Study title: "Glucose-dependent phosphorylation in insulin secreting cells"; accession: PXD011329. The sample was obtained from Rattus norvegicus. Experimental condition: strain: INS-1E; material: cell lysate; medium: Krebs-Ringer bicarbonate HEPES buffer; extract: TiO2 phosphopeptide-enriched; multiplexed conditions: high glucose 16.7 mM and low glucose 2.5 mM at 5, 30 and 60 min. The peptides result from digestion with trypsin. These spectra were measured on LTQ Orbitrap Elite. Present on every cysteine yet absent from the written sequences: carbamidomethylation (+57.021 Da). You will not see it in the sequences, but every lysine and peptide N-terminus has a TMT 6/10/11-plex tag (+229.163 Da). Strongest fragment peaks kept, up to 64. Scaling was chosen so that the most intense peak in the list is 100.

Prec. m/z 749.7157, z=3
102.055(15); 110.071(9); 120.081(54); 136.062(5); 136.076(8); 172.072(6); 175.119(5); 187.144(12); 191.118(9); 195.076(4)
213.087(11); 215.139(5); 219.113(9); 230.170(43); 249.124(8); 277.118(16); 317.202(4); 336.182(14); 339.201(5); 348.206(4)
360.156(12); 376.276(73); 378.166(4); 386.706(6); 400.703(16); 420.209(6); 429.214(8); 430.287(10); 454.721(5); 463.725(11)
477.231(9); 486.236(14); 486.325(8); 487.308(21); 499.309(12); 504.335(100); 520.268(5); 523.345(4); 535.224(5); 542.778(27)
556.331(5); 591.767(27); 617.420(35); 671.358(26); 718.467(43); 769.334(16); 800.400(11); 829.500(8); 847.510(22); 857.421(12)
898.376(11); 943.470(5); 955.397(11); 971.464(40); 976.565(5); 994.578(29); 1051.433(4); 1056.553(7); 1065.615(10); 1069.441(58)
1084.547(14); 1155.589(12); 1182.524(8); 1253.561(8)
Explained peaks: 376.276 -> y1, 504.335 -> y2, 617.420 -> y3, 718.467 -> y4, 847.510 -> y5, 994.578 -> y6, 1065.615 -> y7, 317.202 -> b1, 430.287 -> b2, 769.334 -> b5, 898.376 -> b6, 955.397 -> b7, 1069.441 -> b8, 1182.524 -> b9, 1253.561 -> b10, 486.325 -> y2-H2O, 487.308 -> y2-NH3, 829.500 -> y5-H2O, 976.565 -> y6-H2O, 499.309 -> b3-H3PO4, 556.331 -> b4-H3PO4, 671.358 -> b5-H3PO4, 800.400 -> b6-H3PO4, 857.421 -> b7-H3PO4, 971.464 -> b8-H3PO4, 1051.433 -> b8-H2O, 1084.547 -> b9-H3PO4, 1155.589 -> b10-H3PO4, 172.072 -> GN internal, 187.144 -> TL-CO internal, 191.118 -> AF-CO internal, 215.139 -> TL internal, 219.113 -> AF internal, 249.124 -> FE-CO internal, 277.118 -> FE internal, 360.156 -> FET-H2O internal, 378.166 -> FET internal, 102.055 -> E immonium, 120.081 -> F immonium, 230.170 -> whole tag
Peptide candidates:
1. SLS[Phospho]GDEGNLAFETLQK, probability 99%
Modifications: phosphorylation on S3
Chemical formula: C89[13C]8H158N21[15N]2O35P
Calculated mass: 2246.1237 Da
Precursor mass error: +0.7 ppm
Share of listed intensity explained: 78%
Source protein: Rho GTPase-activating protein 11A (Arhgap11a, D3Z951)
Residues: 581-596
Measured neutral mass: 2246.125 Da
Residues the ladder does not order: S3-D5